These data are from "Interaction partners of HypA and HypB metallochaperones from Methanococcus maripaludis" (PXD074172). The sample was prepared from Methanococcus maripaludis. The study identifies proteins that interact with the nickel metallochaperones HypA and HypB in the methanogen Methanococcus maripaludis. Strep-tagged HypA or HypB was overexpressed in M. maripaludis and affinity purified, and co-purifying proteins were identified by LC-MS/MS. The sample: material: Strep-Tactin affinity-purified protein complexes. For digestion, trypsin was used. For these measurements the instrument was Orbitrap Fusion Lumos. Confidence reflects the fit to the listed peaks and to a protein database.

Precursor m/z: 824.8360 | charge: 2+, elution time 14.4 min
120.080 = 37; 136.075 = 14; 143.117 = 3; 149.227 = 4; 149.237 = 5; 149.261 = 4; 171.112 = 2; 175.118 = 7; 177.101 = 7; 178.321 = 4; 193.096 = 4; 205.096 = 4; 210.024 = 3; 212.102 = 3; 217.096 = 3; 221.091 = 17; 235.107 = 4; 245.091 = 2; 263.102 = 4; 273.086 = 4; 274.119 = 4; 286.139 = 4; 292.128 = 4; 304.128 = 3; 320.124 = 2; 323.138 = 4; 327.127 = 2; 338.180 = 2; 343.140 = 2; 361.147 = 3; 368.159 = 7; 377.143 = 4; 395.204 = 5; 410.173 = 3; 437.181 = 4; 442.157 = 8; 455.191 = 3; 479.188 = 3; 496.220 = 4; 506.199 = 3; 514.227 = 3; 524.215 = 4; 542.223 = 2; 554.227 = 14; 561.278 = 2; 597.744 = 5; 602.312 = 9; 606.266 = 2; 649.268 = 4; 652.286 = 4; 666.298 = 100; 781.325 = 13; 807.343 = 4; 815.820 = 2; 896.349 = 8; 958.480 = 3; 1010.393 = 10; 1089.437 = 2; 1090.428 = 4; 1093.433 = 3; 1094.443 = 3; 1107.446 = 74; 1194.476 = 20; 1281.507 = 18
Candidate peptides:
* YGFSSPNDDPC(+71.04)GYR (confidence 0.75)
Observed mass: 1647.657 Da
Assignments: 120.080: imm F, 136.075: imm Y, 175.118: y1, 177.101: int. GF-CO, 193.096: a2, 205.096: int. GF, 212.102: int. PN, 217.096: int. FS-H2O, 221.091: b2, 235.107: int. FS, 274.119: int. GFS-H2O, 292.128: int. GFS, 327.127: int. PND, 338.180: y2, 368.159: b3, 395.204: y3, 437.181: b4-H2O, 442.157: int. PNDD, 455.191: b4, 514.227: a5, 524.215: b5-H2O, 542.223: b5, 554.227: y9^2+, 597.744: y10^2+, 649.268: y5-NH3, 666.298: y5, 781.325: y6, 896.349: y7, 1010.393: y8, 1089.437: y9-H2O, 1090.428: y9-NH3, 1107.446: y9, 1194.476: y10, 1281.507: y11